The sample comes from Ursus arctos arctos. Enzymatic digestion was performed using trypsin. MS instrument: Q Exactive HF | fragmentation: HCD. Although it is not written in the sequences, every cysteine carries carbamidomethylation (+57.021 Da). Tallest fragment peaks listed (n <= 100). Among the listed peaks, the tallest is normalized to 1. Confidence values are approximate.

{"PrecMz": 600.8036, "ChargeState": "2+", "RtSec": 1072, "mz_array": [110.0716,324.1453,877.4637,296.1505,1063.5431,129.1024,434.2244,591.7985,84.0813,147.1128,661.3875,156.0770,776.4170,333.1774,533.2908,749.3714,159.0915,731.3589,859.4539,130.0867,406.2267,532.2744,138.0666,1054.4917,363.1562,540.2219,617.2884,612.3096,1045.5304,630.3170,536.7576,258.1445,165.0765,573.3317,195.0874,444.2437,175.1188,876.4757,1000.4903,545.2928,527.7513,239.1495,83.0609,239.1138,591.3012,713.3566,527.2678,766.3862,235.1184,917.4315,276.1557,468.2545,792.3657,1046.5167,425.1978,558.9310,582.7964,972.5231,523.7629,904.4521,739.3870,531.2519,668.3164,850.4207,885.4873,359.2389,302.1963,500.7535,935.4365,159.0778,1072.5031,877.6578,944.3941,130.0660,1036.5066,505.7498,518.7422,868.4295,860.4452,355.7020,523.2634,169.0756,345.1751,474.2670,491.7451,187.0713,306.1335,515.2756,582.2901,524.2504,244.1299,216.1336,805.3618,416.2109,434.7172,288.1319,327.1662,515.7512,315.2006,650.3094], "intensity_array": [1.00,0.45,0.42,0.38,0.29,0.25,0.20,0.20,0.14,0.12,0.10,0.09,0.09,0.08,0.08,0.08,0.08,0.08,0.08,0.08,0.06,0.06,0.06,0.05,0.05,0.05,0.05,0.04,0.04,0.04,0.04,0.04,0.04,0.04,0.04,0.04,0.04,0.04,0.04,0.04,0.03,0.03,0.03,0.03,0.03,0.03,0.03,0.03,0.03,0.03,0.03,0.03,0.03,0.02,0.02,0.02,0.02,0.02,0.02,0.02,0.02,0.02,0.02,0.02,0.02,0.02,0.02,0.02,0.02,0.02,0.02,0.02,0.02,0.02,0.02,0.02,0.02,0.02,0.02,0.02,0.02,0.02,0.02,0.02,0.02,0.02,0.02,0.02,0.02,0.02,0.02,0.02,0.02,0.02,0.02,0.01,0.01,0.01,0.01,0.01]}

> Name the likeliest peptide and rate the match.
HWTN[Deamidated]KVTGEK (prob. 99%)

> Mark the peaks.
147.1128 is y(1), 276.1557 is y(2), 333.1774 is y(3), 434.2244 is y(4), 533.2908 is y(5), 661.3875 is y(6), 776.4170 is y(7), 877.4637 is y(8), 1063.5431 is y(9), 532.2744 is y(9)^2, 324.1453 is b(2), 425.1978 is b(3), 540.2219 is b(4), 668.3164 is b(5), 868.4295 is b(7), 434.7172 is b(7)^2, 1054.4917 is b(9), 527.7513 is b(9)^2, 129.1024 is y(1)-18, 130.0867 is y(1)-17, 258.1445 is y(2)-18, 416.2109 is y(4)-18, 859.4539 is y(8)-18, 860.4452 is y(8)-17, 1045.5304 is y(9)-18, 1046.5167 is y(9)-17, 523.2634 is y(9)-18^2, 523.7629 is y(9)-17^2, 306.1335 is b(2)-18, 650.3094 is b(5)-18, 749.3714 is b(6)-18, 850.4207 is b(7)-18, 518.7422 is b(9)-18^2, 296.1505 is a(2), 591.7985 is prec-18^2, 159.0778 is int. TG, 187.0713 is int. GE, 216.1336 is int. N[Deamidated]K-28, 244.1299 is int. N[Deamidated]K, 288.1319 is int. WT, 327.1662 is int. TN[Deamidated]K-18, 345.1751 is int. TN[Deamidated]K, 444.2437 is int. TN[Deamidated]KV, 84.0813 is Imm-K-17, 110.0716 is Imm-H, 159.0915 is Imm-W

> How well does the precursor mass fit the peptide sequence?
m/z (calc) = 600.8040; error = -0.7 ppm.

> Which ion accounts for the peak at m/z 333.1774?
What appears at m/z 333.1774 is y(3), namely the last 3 residues (GEK), charge 1+.